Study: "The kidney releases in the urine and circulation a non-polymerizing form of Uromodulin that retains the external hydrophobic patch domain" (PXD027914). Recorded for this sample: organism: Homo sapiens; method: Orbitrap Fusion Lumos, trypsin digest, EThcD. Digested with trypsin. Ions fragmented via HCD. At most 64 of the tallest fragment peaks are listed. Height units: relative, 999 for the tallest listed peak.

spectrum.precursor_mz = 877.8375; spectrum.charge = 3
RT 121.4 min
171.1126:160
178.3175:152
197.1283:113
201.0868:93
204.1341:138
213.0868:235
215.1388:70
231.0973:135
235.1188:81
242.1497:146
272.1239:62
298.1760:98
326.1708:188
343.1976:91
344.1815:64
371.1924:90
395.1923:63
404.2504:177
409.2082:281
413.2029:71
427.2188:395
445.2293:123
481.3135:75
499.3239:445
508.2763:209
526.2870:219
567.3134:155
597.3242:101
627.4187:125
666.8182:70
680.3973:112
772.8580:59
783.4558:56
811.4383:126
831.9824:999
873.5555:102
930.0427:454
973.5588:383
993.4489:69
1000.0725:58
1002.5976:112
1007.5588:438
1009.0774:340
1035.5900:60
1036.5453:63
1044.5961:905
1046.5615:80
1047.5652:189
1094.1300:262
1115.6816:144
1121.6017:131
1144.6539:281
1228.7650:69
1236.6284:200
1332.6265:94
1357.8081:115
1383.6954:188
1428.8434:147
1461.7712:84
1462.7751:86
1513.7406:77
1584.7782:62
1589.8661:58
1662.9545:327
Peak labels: 499.3239 y5 | 627.4187 y6 | 873.5555 y8 | 1002.5976 y9 | 1115.6816 y10 | 1228.7650 y11 | 1357.8081 y12 | 1428.8434 y13 | 783.4558 y14 2+ | 1662.9545 y15 | 831.9824 y15 2+ | 930.0427 y17 2+ | 973.5588 y18 2+ | 1009.0774 y19 2+ | 1044.5961 y20 2+ | 1094.1300 y21 2+ | 1144.6539 y22 2+ | 231.0973 b2 | 344.1815 b3 | 445.2293 b4 | 1000.0725 y19-H2O 2+ | 1035.5900 y20-H2O 2+ | 213.0868 b2-H2O | 326.1708 b3-H2O | 427.2188 b4-H2O | 526.2870 b5-H2O | 597.3242 b6-H2O | 171.1126 VA internal | 197.1283 PV internal | 201.0868 AE internal | 215.1388 TI internal | 235.1188 PH internal | 242.1497 VAA internal | 343.1976 TVAA internal
Candidate: ETITVAASPVPHAEILEFVKPALAK - medium, 65% or ETLTVAASPVPHAEILEFVKPALAK - very low, 20%